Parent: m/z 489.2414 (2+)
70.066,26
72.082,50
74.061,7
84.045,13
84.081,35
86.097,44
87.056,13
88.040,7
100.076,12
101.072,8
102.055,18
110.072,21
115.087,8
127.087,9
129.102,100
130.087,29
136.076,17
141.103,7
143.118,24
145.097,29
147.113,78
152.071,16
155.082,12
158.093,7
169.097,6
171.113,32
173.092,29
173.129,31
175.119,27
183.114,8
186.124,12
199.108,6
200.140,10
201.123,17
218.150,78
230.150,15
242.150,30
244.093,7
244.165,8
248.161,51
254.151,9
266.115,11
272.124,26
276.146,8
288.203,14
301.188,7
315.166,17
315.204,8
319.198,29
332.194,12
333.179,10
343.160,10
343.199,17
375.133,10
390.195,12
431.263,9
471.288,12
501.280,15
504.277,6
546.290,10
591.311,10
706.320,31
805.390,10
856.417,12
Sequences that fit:
#1 ATVC[+57.0215]DVNAK 99%
Mods: carbamidomethylation on C4; Formula: C39H68N12O15S; Monoisotopic mass: 976.4648 Da; Share of listed intensity explained: 48%; Bonds covered: 7 of 8; From protein: Protein F37C4.5 (CELE_ZK1055.6, H2KZM0); Protein positions: 63-71; Taxon: Caenorhabditis elegans; Precursor neutral mass: 976.468 Da
Matched peaks: 72.082 imm V, 74.061 imm T, 84.081 imm K-17, 87.056 imm N, 88.040 imm D, 129.102 y1-18, 130.087 y1-17, 145.097 a2, 147.113 y1, 155.082 b2-18, 173.092 b2, 200.140 y2-18, 201.123 y2-17, 218.150 y2, 244.165 a3, 254.151 b3-18, 315.166 y3-17, 332.194 y3, 375.133 internal-VC[+57.0215]D, 431.263 y4, 546.290 y5, 706.320 y6, 805.390 y7

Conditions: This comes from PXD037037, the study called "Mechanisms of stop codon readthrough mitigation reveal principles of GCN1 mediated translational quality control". Organisms in this study: Caenorhabditis elegans and Homo sapiens. Digestion was done with trypsin. Setup: Q Exactive HF, HCD.